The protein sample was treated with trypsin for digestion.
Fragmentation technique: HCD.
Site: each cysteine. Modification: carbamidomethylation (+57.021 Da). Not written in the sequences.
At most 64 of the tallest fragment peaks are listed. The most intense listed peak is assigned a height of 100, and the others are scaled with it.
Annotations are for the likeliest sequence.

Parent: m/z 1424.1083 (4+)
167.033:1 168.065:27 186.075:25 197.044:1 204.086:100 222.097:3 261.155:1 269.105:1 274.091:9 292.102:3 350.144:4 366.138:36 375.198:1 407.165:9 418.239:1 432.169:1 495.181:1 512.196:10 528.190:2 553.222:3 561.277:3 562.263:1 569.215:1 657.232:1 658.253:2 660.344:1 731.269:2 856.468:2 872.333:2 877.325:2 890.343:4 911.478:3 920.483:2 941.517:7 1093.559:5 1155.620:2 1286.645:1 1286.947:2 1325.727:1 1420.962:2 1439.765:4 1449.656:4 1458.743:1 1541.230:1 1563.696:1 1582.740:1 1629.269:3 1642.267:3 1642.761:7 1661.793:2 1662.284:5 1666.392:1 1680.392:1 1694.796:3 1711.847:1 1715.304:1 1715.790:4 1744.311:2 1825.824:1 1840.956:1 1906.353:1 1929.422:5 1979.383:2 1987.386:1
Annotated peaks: no assignments
Top candidate: no reliable match
Observed mass: 5692.404 Da